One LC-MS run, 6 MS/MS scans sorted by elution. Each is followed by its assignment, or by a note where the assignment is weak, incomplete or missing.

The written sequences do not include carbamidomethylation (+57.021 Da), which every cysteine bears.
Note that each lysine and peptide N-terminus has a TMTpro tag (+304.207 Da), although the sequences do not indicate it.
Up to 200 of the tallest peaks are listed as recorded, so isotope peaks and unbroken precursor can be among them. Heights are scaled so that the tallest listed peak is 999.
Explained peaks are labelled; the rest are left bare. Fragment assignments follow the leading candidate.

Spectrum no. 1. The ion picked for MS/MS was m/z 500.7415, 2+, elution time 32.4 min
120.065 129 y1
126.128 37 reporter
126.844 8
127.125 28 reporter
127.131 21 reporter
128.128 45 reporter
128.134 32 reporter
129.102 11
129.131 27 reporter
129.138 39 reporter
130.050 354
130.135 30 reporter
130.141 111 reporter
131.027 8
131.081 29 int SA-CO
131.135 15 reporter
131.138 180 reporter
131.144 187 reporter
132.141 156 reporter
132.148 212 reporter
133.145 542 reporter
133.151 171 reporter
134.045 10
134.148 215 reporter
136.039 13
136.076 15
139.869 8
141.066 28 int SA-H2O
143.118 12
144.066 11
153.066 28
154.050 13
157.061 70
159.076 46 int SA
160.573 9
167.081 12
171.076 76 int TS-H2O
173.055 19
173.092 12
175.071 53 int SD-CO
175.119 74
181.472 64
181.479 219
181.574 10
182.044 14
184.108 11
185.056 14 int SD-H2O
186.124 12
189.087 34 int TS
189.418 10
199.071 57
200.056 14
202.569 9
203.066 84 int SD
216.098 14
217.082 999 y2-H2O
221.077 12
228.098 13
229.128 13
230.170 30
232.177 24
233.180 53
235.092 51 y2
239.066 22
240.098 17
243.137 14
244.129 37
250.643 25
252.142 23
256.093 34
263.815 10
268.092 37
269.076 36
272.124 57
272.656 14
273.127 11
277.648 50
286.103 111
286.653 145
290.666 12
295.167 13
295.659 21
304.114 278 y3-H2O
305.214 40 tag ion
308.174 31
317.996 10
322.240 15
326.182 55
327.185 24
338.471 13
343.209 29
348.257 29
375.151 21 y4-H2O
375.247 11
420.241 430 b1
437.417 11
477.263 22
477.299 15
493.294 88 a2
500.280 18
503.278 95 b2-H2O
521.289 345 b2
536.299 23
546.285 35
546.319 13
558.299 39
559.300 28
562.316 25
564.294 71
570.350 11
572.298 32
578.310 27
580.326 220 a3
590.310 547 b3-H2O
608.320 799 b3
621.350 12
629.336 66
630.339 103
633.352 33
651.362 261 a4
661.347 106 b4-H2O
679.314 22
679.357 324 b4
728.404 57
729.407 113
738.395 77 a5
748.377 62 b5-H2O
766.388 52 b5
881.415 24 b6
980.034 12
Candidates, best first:
- DTSASDT [75%]

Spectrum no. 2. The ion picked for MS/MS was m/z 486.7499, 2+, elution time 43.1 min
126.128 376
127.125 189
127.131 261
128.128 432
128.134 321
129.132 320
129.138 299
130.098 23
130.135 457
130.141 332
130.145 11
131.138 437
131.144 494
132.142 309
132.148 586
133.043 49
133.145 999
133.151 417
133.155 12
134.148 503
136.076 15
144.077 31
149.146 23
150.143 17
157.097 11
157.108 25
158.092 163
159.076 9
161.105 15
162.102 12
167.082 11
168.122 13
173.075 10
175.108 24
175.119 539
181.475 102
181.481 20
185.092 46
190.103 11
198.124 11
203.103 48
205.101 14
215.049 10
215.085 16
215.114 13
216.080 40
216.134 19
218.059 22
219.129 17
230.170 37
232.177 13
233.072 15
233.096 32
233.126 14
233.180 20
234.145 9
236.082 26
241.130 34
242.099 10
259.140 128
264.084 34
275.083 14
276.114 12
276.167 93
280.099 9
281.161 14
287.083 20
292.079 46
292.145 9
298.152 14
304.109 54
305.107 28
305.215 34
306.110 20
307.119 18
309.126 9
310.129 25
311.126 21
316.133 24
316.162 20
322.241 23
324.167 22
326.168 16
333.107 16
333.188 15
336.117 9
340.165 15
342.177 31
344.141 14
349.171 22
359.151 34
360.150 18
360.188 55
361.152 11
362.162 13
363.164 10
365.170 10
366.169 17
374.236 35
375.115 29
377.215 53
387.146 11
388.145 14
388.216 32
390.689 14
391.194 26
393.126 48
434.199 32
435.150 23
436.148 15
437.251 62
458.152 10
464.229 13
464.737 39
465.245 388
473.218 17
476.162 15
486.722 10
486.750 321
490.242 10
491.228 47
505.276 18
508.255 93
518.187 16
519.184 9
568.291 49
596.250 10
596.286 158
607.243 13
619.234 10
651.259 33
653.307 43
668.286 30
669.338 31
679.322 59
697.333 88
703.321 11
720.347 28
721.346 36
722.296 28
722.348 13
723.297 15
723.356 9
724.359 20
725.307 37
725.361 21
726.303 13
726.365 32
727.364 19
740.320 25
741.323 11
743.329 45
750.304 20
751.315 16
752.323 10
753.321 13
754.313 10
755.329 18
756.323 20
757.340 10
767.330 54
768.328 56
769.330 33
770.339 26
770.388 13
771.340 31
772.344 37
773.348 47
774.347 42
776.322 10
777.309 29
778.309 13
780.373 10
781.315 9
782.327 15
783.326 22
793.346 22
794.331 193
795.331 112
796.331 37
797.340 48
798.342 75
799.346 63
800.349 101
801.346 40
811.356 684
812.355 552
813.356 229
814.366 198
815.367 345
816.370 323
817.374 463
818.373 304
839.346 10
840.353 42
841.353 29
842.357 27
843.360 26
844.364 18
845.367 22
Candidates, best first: unidentified

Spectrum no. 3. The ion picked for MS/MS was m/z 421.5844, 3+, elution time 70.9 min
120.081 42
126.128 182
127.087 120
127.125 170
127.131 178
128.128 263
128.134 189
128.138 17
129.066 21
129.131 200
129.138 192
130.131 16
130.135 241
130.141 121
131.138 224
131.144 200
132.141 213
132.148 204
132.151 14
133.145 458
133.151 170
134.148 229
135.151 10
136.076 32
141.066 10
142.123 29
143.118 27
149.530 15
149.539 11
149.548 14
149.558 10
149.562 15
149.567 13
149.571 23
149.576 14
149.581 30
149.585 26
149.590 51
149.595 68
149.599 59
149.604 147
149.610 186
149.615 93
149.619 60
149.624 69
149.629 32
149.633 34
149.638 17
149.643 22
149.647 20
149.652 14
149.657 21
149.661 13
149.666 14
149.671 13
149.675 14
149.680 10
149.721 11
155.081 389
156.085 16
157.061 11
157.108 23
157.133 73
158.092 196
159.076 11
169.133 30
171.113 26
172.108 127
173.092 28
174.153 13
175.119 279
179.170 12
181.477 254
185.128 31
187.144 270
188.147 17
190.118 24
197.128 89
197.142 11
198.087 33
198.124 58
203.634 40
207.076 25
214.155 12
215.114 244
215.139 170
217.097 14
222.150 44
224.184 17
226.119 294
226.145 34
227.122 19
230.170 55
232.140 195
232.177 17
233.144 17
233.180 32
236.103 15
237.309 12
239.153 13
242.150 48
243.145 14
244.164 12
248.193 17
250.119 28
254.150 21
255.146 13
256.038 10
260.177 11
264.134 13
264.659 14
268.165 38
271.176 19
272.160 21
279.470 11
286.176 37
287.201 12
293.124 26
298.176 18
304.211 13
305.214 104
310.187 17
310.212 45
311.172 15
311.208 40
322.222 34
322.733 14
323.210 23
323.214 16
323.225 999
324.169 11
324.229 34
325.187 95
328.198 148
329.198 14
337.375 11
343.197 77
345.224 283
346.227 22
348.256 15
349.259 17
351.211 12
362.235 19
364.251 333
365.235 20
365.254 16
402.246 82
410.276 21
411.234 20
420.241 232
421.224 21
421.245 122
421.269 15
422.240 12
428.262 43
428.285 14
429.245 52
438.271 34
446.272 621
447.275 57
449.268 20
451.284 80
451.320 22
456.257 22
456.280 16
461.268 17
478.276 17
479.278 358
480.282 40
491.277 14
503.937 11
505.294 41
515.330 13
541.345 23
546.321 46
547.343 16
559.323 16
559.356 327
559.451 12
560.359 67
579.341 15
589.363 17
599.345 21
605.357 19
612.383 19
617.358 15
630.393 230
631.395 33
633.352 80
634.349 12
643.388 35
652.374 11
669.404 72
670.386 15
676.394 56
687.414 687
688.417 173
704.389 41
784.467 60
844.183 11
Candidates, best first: no peptide assigned

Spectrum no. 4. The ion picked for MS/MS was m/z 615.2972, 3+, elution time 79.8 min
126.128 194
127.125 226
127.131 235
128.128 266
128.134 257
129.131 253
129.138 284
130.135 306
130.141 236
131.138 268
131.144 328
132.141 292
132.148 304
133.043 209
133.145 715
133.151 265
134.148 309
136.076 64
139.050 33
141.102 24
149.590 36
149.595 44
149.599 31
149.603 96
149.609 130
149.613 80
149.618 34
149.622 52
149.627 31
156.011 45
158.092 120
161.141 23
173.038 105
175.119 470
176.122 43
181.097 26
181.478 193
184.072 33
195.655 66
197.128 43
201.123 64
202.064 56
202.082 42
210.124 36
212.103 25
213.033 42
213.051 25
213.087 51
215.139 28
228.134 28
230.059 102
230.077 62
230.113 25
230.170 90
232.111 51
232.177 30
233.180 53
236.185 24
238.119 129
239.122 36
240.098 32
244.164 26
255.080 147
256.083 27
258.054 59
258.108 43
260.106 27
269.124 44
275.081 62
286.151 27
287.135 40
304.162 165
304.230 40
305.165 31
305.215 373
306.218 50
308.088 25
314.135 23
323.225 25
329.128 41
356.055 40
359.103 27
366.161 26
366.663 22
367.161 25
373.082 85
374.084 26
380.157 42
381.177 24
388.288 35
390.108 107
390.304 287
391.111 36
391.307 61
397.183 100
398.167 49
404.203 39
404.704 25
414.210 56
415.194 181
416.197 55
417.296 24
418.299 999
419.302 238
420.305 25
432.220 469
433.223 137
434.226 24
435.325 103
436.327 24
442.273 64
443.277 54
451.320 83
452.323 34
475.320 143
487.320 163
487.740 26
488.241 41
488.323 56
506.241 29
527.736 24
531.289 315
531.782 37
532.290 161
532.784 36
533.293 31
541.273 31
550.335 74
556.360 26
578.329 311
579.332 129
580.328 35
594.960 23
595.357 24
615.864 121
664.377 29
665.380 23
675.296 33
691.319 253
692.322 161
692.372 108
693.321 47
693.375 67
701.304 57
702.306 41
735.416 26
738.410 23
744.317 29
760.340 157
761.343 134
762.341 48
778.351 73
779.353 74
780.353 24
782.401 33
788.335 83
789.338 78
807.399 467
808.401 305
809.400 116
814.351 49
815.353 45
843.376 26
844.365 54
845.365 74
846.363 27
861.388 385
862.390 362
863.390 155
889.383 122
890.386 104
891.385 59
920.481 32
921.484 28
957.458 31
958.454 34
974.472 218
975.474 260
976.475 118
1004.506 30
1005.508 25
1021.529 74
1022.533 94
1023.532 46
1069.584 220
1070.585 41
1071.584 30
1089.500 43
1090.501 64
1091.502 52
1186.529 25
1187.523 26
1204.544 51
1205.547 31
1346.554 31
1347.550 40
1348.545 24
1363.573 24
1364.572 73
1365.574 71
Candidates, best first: no reliable match

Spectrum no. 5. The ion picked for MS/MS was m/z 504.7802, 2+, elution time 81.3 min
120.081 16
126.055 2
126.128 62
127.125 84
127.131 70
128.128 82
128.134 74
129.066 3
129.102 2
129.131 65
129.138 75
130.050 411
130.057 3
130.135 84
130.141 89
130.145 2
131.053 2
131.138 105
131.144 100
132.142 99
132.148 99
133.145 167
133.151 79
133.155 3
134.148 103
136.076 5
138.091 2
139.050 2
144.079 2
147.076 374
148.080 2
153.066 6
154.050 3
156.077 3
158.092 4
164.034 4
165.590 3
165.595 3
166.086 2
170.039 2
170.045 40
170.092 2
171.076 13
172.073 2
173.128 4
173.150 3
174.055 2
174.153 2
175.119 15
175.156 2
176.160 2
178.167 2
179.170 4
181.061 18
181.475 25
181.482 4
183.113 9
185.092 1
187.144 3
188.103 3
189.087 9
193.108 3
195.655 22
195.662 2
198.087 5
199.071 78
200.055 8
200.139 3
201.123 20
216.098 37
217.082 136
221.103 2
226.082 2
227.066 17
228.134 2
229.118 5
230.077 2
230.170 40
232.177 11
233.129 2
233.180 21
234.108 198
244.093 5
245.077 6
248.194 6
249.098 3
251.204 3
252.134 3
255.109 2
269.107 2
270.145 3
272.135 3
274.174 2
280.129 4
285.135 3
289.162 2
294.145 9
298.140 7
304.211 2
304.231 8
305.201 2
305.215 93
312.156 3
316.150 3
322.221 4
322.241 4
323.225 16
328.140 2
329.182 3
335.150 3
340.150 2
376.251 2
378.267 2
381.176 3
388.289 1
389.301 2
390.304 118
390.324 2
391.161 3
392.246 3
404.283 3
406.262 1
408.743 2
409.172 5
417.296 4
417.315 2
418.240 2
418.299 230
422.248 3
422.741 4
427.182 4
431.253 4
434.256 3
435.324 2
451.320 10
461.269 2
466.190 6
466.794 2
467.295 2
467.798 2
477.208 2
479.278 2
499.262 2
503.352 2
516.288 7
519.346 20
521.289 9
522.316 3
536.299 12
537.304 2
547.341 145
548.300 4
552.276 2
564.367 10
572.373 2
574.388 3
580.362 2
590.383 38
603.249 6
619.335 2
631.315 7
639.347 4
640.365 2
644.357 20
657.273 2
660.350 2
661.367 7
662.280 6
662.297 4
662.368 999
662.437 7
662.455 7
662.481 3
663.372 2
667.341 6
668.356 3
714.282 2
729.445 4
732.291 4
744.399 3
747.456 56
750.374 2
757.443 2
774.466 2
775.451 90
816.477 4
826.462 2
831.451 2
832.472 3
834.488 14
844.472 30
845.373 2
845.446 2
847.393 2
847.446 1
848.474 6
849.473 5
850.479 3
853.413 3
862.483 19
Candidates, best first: no confident match

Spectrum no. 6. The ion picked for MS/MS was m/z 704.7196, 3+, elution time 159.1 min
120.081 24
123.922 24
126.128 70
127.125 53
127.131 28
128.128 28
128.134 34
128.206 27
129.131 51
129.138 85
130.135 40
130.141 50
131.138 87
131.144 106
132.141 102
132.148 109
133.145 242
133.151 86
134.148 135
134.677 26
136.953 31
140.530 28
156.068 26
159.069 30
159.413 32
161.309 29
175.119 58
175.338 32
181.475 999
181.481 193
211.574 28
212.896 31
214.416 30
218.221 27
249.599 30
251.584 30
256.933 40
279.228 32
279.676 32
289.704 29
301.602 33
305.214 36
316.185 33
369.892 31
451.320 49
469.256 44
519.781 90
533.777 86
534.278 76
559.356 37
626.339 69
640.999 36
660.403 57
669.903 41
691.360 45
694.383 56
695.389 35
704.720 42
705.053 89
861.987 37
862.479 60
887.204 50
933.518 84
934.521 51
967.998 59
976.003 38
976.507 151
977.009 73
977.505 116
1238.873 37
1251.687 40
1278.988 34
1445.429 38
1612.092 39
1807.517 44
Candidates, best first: unknown

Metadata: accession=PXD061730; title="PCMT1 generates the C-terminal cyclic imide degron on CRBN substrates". Organisms in this study: Homo sapiens and Mus musculus. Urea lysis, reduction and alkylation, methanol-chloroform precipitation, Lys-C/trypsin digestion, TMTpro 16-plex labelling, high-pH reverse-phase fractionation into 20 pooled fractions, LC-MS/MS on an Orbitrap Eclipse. Sample conditions: run type: fraction series; material: hippocampus; tmt channels: wild type and Crbn knockout mice (4 each); fraction: 4. For digestion, trypsin was used. Instrument: Orbitrap Eclipse (fragmentation by HCD).